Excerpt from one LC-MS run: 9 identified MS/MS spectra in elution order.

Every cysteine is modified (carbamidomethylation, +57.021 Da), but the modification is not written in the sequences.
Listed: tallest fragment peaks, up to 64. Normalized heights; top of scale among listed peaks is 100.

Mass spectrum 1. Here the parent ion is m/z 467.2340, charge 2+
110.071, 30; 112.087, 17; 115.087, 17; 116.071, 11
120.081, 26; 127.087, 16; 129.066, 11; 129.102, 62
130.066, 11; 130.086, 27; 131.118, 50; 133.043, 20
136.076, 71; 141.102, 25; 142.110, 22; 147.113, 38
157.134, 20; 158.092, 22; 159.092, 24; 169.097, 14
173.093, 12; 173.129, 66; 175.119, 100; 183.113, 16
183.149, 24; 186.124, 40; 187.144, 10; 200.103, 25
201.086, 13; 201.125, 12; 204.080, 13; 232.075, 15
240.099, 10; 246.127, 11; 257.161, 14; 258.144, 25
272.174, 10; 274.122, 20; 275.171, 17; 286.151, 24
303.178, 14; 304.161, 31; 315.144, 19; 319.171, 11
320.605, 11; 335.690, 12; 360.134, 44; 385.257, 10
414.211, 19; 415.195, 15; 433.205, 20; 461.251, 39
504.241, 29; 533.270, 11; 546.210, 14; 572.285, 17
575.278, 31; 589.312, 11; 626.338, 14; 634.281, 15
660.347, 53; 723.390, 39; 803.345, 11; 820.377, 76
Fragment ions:
| m/z | ion |
|---|---|
| 147.113 | y1 |
| 275.171 | y2 |
| 461.251 | y3 |
| 589.312 | y4 |
| 660.347 | y5 |
| 820.377 | y6 |
| 274.122 | b2 |
| 129.102 | y1-H2O |
| 130.086 | y1-NH3 |
| 257.161 | y2-H2O |
| 258.144 | y2-NH3 |
| 572.285 | y4-NH3 |
| 803.345 | y6-NH3 |
| 246.127 | a2 |
| 360.134 | internal CAQ |
| 546.210 | internal CAQW |
| 133.043 | C(cam) immonium |
| 159.092 | W immonium |
Proposed sequence: ICAQWQK, very high, 99%
Modifications: only the fixed ones
Source protein: Hydroxymethylglutaryl-CoA synthase (HMGCS1, G1SJY8)
Protein's organism: Oryctolagus cuniculus
Neutral mass: 932.453 Da
Order not shown by the fragments: none

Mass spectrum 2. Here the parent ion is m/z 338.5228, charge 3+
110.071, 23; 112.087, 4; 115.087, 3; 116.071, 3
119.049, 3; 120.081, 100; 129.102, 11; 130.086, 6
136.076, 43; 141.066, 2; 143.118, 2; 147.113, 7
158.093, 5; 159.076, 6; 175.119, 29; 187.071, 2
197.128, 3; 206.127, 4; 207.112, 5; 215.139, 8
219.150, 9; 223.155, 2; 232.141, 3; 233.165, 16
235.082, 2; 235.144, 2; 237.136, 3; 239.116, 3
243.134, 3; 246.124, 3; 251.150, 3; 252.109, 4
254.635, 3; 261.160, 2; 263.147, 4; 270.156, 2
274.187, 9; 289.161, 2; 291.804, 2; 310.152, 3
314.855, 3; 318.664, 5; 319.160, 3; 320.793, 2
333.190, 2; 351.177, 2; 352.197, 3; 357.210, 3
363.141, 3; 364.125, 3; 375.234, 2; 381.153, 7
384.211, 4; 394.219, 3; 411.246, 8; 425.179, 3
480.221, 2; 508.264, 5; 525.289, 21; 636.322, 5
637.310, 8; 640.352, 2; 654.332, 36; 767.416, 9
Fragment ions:
| m/z | ion |
|---|---|
| 175.119 | y1 |
| 274.187 | y2 |
| 411.246 | y3 |
| 206.127 | y3^2+ |
| 525.289 | y4 |
| 263.147 | y4^2+ |
| 654.332 | y5 |
| 767.416 | y6 |
| 384.211 | y6^2+ |
| 158.093 | y1-NH3 |
| 394.219 | y3-NH3 |
| 508.264 | y4-NH3 |
| 254.635 | y4-NH3^2+ |
| 636.322 | y5-H2O |
| 637.310 | y5-NH3 |
| 318.664 | y5-H2O^2+ |
| 319.160 | y5-NH3^2+ |
| 219.150 | a2 |
| 215.139 | internal LE-CO |
| 233.165 | internal FL-CO |
| 237.136 | internal HV |
| 243.134 | internal LE |
| 252.109 | internal NH |
| 261.160 | internal FL |
| 351.177 | internal NHV |
| 363.141 | internal ENH-H2O |
| 381.153 | internal ENH |
| 480.221 | internal ENHV |
| 110.071 | H immonium |
| 112.087 | R-NH3 immonium |
| 120.081 | F immonium |
Proposed sequence: VFLENHVR, very high, 99%
Modifications: none
Source protein: Cullin-2 (CUL2, G1T810)
Protein's organism: Oryctolagus cuniculus
Neutral mass: 1012.547 Da
Order not shown by the fragments: V1-F2

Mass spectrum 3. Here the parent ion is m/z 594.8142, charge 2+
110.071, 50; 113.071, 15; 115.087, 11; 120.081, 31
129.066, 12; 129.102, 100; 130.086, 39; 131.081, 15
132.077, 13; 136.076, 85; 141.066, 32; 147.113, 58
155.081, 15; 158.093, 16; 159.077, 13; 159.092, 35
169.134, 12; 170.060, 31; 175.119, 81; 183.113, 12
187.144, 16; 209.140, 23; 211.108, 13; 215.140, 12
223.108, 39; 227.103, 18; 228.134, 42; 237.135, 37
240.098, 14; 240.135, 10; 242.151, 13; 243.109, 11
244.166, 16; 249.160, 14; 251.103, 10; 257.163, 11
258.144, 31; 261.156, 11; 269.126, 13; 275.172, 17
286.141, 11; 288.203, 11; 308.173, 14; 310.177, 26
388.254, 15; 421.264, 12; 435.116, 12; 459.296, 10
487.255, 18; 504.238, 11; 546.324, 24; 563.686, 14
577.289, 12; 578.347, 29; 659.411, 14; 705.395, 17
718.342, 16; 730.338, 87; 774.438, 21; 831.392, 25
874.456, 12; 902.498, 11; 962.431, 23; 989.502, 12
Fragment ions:
| m/z | ion |
|---|---|
| 147.113 | y1 |
| 275.172 | y2 |
| 388.254 | y3 |
| 459.296 | y4 |
| 546.324 | y5 |
| 659.411 | y6 |
| 774.438 | y7 |
| 902.498 | y8 |
| 159.077 | b2 |
| 730.338 | b7 |
| 129.102 | y1-H2O |
| 130.086 | y1-NH3 |
| 257.163 | y2-H2O |
| 258.144 | y2-NH3 |
| 141.066 | b2-H2O |
| 269.126 | b3-H2O |
| 131.081 | a2 |
Proposed sequence: GTQQDLSALQK, very high, 99%
Modifications: none
Source protein: Actin cross-linking family 7 (MACF1, A0A5F9DUI0)
Protein's organism: Oryctolagus cuniculus
Neutral mass: 1187.614 Da
Order not shown by the fragments: G1-T2

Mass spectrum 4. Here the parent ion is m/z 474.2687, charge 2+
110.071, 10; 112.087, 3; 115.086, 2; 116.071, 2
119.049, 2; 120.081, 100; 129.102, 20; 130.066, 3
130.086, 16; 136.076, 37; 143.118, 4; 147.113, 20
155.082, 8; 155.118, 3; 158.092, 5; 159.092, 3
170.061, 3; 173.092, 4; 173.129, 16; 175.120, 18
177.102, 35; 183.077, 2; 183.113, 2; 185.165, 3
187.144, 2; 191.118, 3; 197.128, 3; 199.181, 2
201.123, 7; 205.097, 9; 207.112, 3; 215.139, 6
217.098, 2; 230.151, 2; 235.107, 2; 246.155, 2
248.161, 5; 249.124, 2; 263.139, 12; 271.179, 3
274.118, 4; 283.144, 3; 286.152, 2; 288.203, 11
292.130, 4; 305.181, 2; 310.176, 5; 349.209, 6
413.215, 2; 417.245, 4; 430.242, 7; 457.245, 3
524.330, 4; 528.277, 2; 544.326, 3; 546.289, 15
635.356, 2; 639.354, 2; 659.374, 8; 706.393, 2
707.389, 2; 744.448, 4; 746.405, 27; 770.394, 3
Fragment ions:
| m/z | ion |
|---|---|
| 175.120 | y1 |
| 430.242 | y4 |
| 205.097 | b2 |
| 292.130 | b3 |
| 158.092 | y1-NH3 |
| 413.215 | y4-NH3 |
| 207.112 | y4-NH3^2+ |
| 274.118 | b3-H2O |
| 177.102 | a2 |
| 112.087 | R-NH3 immonium |
| 120.081 | F immonium |
Proposed sequence: GFSLLPGTR, high, 95%
Modifications: none
Source protein: Angiotensinogen (AGT, G1SDD6)
Protein's organism: Oryctolagus cuniculus
Neutral mass: 946.523 Da
Order not shown by the fragments: G1-F2, P6-T8

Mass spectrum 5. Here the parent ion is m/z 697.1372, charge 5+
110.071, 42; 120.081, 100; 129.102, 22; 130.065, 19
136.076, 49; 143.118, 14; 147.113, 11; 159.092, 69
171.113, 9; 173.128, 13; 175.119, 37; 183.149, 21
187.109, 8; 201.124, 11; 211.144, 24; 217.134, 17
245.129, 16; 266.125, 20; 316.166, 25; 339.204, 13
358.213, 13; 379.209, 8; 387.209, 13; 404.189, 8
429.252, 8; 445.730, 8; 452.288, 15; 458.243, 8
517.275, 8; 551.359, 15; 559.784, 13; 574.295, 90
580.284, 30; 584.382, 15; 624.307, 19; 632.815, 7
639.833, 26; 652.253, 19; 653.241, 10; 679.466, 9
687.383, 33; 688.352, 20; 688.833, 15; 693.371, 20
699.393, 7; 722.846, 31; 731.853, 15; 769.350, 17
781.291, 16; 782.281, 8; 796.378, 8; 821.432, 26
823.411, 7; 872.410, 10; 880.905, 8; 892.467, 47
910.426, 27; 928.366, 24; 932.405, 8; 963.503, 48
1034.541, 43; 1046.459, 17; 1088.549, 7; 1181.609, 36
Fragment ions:
| m/z | ion |
|---|---|
| 175.119 | y1 |
| 404.189 | y3 |
| 517.275 | y4 |
| 574.295 | y5 |
| 687.383 | y6 |
| 1088.549 | y9 |
| 266.125 | b3 |
| 379.209 | b4 |
| 445.730 | b9^2+ |
| 559.784 | b11^2+ |
| 624.307 | b12^2+ |
| 731.853 | b14^2+ |
| 722.846 | b14-H2O^2+ |
| 796.378 | b15-H2O^2+ |
| 910.426 | b17-NH3^2+ |
| 458.243 | internal TWIG |
| 110.071 | H immonium |
| 120.081 | F immonium |
| 159.092 | W immonium |
Proposed sequence: AGHLTSVHSVEEQSFINSFGHENTWIGLNDR, high, 90%
Modifications: none
Source protein: Neurocan (NCAN, G1U0U6)
Protein's organism: Oryctolagus cuniculus
Neutral mass: 3480.650 Da
Order not shown by the fragments: A1-H3, T5-S9, V10-E11, Q13-S14, F15-E22, N23-W25, N29-D30
Likely also present: LPFAAAQIGNSFR (2+), giving b2 211.144, b3 358.213, b4 429.252, y5 580.284, y6 693.371, y7 821.432, y8 892.467, y9 963.503, y10 1034.541, y11 1181.609

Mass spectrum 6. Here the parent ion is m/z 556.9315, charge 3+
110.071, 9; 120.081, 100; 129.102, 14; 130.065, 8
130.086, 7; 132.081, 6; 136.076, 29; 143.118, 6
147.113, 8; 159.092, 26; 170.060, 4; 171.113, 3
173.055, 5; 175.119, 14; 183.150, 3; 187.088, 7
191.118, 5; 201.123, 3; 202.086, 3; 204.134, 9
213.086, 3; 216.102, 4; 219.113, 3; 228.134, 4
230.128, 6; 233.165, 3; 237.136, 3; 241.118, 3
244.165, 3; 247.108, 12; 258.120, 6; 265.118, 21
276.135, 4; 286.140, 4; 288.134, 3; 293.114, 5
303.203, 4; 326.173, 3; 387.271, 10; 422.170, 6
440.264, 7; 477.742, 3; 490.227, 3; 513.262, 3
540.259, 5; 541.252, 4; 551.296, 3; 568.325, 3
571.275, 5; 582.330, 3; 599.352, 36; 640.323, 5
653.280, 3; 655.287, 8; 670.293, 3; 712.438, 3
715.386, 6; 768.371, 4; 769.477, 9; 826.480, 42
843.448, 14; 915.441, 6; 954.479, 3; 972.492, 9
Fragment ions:
| m/z | ion |
|---|---|
| 147.113 | y1 |
| 204.134 | y2 |
| 303.203 | y3 |
| 440.264 | y4 |
| 568.325 | y5 |
| 715.386 | y6 |
| 843.448 | y8 |
| 972.492 | y9 |
| 293.114 | b2 |
| 129.102 | y1-H2O |
| 130.086 | y1-NH3 |
| 551.296 | y5-NH3 |
| 954.479 | y9-H2O |
| 477.742 | y9-H2O^2+ |
| 571.275 | y10-NH3^2+ |
| 422.170 | b3-H2O |
| 265.118 | a2 |
| 191.118 | internal FA-CO |
| 219.113 | internal FA |
| 237.136 | internal HV |
| 276.135 | internal FQ |
| 110.071 | H immonium |
| 120.081 | F immonium |
| 136.076 | Y immonium |
| 159.092 | W immonium |
Proposed sequence: EYFAWEGAFQHVGK, very high, 99%
Modifications: none
Source protein: Elongation factor 1-gamma (EEF1G, P29694)
Protein's organism: Oryctolagus cuniculus
Neutral mass: 1667.773 Da
Order not shown by the fragments: E1-Y2, F3-W5, G7-A8
Likely also present: DGLGGLPDIVR (2+), giving b2 173.055, y1 175.119, b3 286.140, y3 387.271, y5 599.352, y6 712.438, y8 826.480

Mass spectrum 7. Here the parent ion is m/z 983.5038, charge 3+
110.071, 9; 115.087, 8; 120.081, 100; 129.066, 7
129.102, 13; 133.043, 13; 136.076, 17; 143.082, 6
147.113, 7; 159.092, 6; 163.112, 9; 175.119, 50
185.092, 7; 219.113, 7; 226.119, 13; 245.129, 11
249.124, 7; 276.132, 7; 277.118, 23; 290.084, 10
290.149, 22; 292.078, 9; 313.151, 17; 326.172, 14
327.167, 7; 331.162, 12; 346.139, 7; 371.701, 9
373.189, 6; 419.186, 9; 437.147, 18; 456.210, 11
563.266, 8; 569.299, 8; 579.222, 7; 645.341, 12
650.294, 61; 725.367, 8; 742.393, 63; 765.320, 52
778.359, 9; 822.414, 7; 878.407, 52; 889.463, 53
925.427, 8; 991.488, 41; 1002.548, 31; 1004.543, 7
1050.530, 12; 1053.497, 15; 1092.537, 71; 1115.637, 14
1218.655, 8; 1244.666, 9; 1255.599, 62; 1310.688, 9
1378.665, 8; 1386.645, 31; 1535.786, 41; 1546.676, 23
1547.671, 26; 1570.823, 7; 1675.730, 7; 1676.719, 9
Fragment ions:
| m/z | ion |
|---|---|
| 175.119 | y1 |
| 645.341 | y5 |
| 742.393 | y6 |
| 371.701 | y6^2+ |
| 889.463 | y7 |
| 1002.548 | y8 |
| 1115.637 | y9 |
| 1244.666 | y10 |
| 1570.823 | y13 |
| 778.359 | b6 |
| 925.427 | b7 |
| 1053.497 | b8 |
| 1378.665 | b11 |
| 725.367 | y6-NH3 |
| 326.172 | internal PLD |
| 327.167 | internal PTQ |
| 373.189 | internal FQP |
| 456.210 | internal PTQE |
| 569.299 | internal PTQEL |
| 120.081 | F immonium |
| 136.076 | Y immonium |
Proposed sequence: LYDKEEFQPLDPTQELIFPPELMR, high, 90%
Modifications: none
Neutral mass: 2947.490 Da
Order not shown by the fragments: L1-E6, P9-D11, P12-Q14, P20-M23
Likely also present: AAFECMYTLLDSCLDR (2+), giving b2 143.082, b3 290.149, y4 563.266, b5 579.222, y5 650.294, y6 765.320, y7 878.407, y8 991.488, y9 1092.537, y10 1255.599, y11 1386.645, y12 1546.676, b14 1675.730

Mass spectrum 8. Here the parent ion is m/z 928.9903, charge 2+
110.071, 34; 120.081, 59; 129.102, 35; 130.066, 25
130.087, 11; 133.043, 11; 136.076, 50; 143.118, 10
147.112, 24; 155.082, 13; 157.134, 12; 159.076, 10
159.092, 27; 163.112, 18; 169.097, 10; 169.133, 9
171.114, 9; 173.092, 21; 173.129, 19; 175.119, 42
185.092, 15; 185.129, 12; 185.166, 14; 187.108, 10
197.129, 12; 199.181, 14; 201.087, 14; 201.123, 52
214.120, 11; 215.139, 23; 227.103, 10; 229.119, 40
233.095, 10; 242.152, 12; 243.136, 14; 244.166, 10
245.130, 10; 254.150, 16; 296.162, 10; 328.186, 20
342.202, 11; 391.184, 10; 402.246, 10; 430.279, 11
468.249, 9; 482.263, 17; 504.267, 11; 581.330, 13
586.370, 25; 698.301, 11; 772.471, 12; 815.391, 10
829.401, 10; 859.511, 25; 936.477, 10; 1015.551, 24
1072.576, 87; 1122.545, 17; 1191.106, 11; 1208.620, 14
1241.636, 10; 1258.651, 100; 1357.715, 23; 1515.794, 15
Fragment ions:
| m/z | ion |
|---|---|
| 175.119 | y1 |
| 430.279 | y4 |
| 1015.551 | y10 |
| 1072.576 | y11 |
| 1258.651 | y12 |
| 1357.715 | y13 |
| 1515.794 | y15 |
| 229.119 | b2 |
| 342.202 | b3 |
| 1241.636 | y12-NH3 |
| 482.263 | b5-H2O |
| 581.330 | b6-H2O |
| 201.123 | a2 |
| 159.092 | W immonium |
Proposed sequence: DLLGTVWGGTANLEAIAR, high, 90%
Modifications: none
Source protein: Ethylmalonyl-CoA decarboxylase (ECHDC1, A0A5F9CKD8)
Protein's organism: Oryctolagus cuniculus
Neutral mass: 1855.966 Da
Order not shown by the fragments: D1-L2, G4-T5, G9-E14, A15-A17

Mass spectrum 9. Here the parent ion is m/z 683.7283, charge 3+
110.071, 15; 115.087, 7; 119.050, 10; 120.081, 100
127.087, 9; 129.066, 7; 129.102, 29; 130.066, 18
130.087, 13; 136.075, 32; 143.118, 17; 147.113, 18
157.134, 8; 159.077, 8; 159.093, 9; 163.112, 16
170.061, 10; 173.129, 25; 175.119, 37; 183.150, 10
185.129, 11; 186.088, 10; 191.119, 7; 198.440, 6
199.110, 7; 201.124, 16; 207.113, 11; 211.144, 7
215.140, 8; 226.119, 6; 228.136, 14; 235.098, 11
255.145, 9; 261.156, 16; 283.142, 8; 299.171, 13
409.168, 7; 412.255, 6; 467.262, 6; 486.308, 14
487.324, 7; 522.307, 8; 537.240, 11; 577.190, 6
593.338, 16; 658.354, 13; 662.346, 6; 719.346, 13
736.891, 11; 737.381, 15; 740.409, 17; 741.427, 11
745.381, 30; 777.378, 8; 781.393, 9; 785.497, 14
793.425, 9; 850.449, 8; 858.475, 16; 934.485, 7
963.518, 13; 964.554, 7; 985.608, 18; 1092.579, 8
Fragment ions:
| m/z | ion |
|---|---|
| 147.113 | y1 |
| 261.156 | y2 |
| 487.324 | y4 |
| 785.497 | y7 |
| 985.608 | y9 |
| 283.142 | b3 |
| 467.262 | b5 |
| 781.393 | b8 |
| 129.102 | y1-H2O |
| 130.087 | y1-NH3 |
| 127.087 | a2 |
| 255.145 | a3 |
Proposed sequence: GPQLAAENLGISLANLLLNK, high, 90%
Modifications: none
Source protein: Porphobilinogen deaminase (HMBS, G1T8V6)
Protein's organism: Oryctolagus cuniculus
Neutral mass: 2048.163 Da
Order not shown by the fragments: G1-Q3, L4-A5, A6-N8, L9-I11, S12-L13, A14-L16

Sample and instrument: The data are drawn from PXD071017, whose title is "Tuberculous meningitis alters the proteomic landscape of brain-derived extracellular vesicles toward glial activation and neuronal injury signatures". Biological source: Oryctolagus cuniculus. Brain-derived extracellular vesicles were isolated from young rabbits with tuberculous meningitis (Mycobacterium tuberculosis infection) and from age-matched uninfected controls. Label-free proteomics compared the EV protein content between infected and uninfected animals, with 5 animals per group. The sample: material: brain-derived extracellular vesicles. Proteins were cut into peptides with trypsin. Mass spectrometer: Orbitrap Exploris 240.